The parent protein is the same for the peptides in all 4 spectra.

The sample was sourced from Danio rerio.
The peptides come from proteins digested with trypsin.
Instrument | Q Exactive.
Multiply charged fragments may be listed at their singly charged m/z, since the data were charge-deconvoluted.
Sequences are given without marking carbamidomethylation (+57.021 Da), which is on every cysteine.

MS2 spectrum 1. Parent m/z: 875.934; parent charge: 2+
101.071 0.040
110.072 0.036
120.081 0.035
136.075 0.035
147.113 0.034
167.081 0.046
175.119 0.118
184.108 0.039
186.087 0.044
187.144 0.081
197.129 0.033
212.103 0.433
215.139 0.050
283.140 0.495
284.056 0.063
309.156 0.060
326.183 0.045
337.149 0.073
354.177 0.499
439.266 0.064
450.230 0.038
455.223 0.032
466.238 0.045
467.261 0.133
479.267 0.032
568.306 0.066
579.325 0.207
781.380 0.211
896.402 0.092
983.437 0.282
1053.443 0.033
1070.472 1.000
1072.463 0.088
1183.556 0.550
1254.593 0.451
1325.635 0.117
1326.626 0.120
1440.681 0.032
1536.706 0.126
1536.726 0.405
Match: LTPNAAISSDSDIQYR 0.99
Assignments: [(101.071, "immonium Q"), (136.075, "immonium Y"), (175.119, "y1"), (184.108, "int PN-28"), (186.087, "int NA"), (187.144, "a2"), (197.129, "b2-18"), (212.103, "int PN"), (215.139, "b2"), (283.140, "int PNA"), (354.177, "int PNAA"), (466.238, "y3"), (467.261, "int PNAAI"), (479.267, "b5-18"), (568.306, "b6"), (579.325, "y4"), (781.380, "y6"), (896.402, "y7"), (983.437, "y8"), (1053.443, "y9-17"), (1070.472, "y9"), (1183.556, "y10"), (1254.593, "y11"), (1325.635, "y12"), (1536.726, "y14")]

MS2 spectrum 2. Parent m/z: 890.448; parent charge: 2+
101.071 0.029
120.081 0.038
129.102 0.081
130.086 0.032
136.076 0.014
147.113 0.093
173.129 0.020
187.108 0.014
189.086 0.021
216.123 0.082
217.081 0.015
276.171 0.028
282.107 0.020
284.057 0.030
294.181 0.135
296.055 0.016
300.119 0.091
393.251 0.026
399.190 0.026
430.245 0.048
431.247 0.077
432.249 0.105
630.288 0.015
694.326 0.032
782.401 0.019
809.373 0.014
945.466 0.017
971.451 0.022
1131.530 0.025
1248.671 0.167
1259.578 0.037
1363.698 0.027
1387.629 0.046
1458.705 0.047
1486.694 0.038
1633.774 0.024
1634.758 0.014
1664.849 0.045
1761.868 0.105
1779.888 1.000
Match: DTTVDGLSRGEQQVFK 0.99
Assignments: [(101.071, "immonium Q"), (120.081, "immonium F"), (129.102, "y1-18"), (130.086, "y1-17"), (147.113, "y1"), (189.086, "a2"), (217.081, "b2"), (276.171, "y2-18"), (294.181, "y2"), (300.119, "b3-18"), (393.251, "y3"), (399.190, "b4-18"), (630.288, "b12^2+"), (694.326, "b13^2+"), (782.401, "y14^2+"), (945.466, "b9"), (1131.530, "b11"), (1248.671, "y11"), (1259.578, "b12"), (1363.698, "y12"), (1387.629, "b13"), (1486.694, "b14"), (1633.774, "b15"), (1664.849, "y15"), (1779.888, "precursor")]

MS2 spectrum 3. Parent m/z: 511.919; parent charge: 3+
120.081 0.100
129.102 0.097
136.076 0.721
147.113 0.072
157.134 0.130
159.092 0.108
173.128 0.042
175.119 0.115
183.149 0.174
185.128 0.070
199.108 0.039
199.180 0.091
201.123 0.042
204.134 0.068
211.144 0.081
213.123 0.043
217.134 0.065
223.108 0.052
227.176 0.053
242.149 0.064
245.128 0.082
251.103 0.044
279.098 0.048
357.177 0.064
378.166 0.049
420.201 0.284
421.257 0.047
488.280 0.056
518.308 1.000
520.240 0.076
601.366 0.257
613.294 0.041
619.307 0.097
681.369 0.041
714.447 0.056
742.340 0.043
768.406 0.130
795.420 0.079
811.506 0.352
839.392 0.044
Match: IQDYVM(+15.99)SYPFVR 0.99
Assignments: [(120.081, "immonium F"), (136.076, "immonium Y"), (175.119, "y1"), (217.134, "int PF-28"), (223.108, "int SY-28"), (242.149, "b2"), (245.128, "int PF"), (251.103, "int SY"), (279.098, "int DY"), (357.177, "b3"), (378.166, "int DYV"), (421.257, "y3"), (518.308, "y4"), (520.240, "b4"), (619.307, "b5"), (681.369, "y5"), (768.406, "y6")]

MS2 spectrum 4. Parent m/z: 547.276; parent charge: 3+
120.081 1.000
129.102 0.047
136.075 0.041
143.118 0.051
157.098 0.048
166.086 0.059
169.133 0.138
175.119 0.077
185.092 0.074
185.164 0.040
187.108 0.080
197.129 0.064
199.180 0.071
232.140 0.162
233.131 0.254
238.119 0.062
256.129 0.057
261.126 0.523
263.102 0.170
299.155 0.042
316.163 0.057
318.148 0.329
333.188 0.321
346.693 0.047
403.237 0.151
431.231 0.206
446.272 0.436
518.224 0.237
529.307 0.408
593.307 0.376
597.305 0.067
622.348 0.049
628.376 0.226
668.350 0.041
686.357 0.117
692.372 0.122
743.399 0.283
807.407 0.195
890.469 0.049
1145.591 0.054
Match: M(+15.99)LGLPSAFDVM(+15.99)LTGR 0.99
Assignments: [(120.081, "immonium F"), (157.098, "int PS-28"), (175.119, "y1"), (185.092, "int PS"), (197.129, "b2-64"), (232.140, "y2"), (233.131, "a2"), (238.119, "int PSA-18"), (256.129, "int PSA"), (261.126, "b2"), (263.102, "int FD"), (316.163, "y3-17"), (318.148, "b3"), (333.188, "y3"), (346.693, "y6^2+"), (403.237, "a4"), (431.231, "b4"), (446.272, "y4"), (518.224, "int PSAFD"), (529.307, "y5-64"), (593.307, "y5"), (597.305, "b6-18"), (628.376, "y6-64"), (668.350, "b7-18"), (686.357, "b7"), (692.372, "y6"), (743.399, "y7-64"), (807.407, "y7"), (890.469, "y8-64"), (1145.591, "y11-64")]

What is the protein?
Trifunctional enzyme subunit alpha, mitochondrial (hadhab, A3KMH5).

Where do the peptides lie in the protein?
MLGLPSAFDVMLTGR (191-205), IQDYVMSYPFVR (268-279), DTTVDGLSRGEQQVFK (391-406), LTPNAAISSDSDIQYR (661-676).

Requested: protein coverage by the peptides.
8% of the sequence (59 out of 763 residues).